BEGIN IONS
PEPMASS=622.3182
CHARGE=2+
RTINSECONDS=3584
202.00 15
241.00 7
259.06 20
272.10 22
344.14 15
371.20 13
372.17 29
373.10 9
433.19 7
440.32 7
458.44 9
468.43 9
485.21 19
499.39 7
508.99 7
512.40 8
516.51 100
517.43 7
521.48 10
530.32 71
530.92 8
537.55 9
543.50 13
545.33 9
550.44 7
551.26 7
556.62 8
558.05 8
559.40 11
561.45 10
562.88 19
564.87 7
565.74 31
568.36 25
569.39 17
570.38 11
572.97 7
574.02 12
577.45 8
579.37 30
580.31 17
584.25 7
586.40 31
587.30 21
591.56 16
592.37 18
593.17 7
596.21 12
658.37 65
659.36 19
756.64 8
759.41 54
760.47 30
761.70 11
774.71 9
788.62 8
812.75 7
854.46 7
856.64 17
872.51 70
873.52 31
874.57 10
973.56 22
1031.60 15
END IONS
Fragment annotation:
mz,ion
561.45,y5
658.37,y6 +P
759.41,y7 +T
872.51,y8 +L
565.74,y11++ +SGI
202.00,b2 +NS
259.06,b3 +G
372.17,b4 +I
485.21,b5 +L
586.40,b6 +T
854.46,y8-H2O
241.00,b3-H2O
568.36,b6-H2O
344.14,a4
373.10,b4 isotope
659.36,y6 isotope
760.47,y7 isotope
873.52,y8 isotope
Potential peptides:
* NSGILTPEEGAR [very strong]
Molecular formula: C51H86N16O20
Monoisotopic mass: 1242.6204 Da
Precursor error: +1.1 ppm
Intensity explained: 42%
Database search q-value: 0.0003
Measured neutral mass: 1242.622 Da

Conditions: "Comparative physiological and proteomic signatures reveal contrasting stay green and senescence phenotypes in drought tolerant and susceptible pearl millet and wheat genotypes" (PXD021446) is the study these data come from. Species in the dataset: Triticum aestivum and [Pennisetum] glaucum subsp. monodii. Sample details: extract: total protein, SDS-PAGE pre-fractionated, in-gel tryptic digest. Enzyme: trypsin. Measured on LTQ Orbitrap Elite (CID). Fragment m/z values are accurate only to about 0.5.